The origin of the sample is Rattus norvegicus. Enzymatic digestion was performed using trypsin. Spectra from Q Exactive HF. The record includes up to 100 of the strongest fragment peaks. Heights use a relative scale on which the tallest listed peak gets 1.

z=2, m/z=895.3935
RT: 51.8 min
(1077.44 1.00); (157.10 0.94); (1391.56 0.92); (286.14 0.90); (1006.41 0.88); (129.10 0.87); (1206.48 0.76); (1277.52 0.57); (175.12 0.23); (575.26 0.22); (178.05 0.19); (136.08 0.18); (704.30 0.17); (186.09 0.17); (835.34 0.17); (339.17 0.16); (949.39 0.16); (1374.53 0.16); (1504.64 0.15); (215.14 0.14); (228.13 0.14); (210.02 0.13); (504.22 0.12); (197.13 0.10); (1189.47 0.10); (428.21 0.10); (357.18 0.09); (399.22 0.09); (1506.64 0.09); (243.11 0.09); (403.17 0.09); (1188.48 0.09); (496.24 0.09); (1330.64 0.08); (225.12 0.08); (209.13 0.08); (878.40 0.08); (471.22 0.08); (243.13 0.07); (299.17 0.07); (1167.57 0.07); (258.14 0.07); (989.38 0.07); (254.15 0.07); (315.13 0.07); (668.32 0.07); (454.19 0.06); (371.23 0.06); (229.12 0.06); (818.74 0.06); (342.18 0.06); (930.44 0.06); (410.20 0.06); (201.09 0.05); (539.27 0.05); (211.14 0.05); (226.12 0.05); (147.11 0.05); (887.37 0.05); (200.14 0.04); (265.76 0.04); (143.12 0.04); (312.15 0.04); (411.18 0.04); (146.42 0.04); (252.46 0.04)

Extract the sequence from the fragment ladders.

Precursor m/z 895.3935 at 2+ works out to 1788.772 Da neutral mass.

y series, read from the C-terminus, starting from water plus a proton (19.018):
y1 175.12: +156.10 = R
y2 403.17: +228.05 = C(+125.05)
y3 504.22: +101.05 = T
y4 575.26: +71.04 = A
y5 704.30: +129.04 = E
y6 835.34: +131.04 = M
y8 1006.41: +171.07 = a gap that may be G + N (this step gives no order)
y9 1077.44: +71.03 = A
y10 1206.48: +129.04 = E
y11 1277.52: +71.04 = A
y12 1391.56: +114.04 = N
y13 1504.64: +113.08 = L/I
Delta mass, final y ion to intact peptide (MH+): 285.14 = a gap that may be E + R, or V + W (this step gives no order)

b ladder, read from the N-terminal end, beginning with a proton (1.007):
b? 157.10: +156.09 = a gap that may be R, or G + V (this step gives no order)
b? 286.14: +129.04 = E
b? 399.22: +113.08 = L/I

What the steps support is [156.09]ELNAEA[171.07]MEATC(nem)R; they leave the rest open. Mass does not tell L from I, so L stands for either.

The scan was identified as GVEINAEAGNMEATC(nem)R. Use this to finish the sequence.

Gap 156.09 -> GV (156.090)
Gap 171.07 -> GN (171.064)
Peptide mass: 1788.777 Da (calculated).

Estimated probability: 0.99
Fragment assignments:
| m/z | ion |
|---|---|
| 1077.44 | y9 |
| 157.10 | b2 |
| 1391.56 | y12 |
| 286.14 | b3 |
| 1006.41 | y8 |
| 129.10 | a2 |
| 1206.48 | y10 |
| 1277.52 | y11 |
| 175.12 | y1 |
| 575.26 | y4 |
| 704.30 | y5 |
| 186.09 | internal NA |
| 835.34 | y6 |
| 339.17 | internal EIN-H2O |
| 1374.53 | y12-NH3 |
| 1504.64 | y13 |
| 215.14 | internal EI-CO |
| 228.13 | internal IN |
| 504.22 | y3 |
| 1189.47 | y10-NH3 |
| 428.21 | internal EINA |
| 357.18 | internal EIN |
| 399.22 | b4 |
| 243.11 | internal AGN |
| 403.17 | y2 |
| 1188.48 | y10-H2O |
| 496.24 | b5-NH3 |
| 225.12 | internal EI-H2O |
| 243.13 | internal EI |
| 299.17 | internal INA |
| 258.14 | a3 |
| 989.38 | y8-NH3 |
| 315.13 | internal NAE |
| 371.23 | a4 |
| 229.12 | internal VE |
| 201.09 | internal AE |
| 200.14 | internal IN-CO |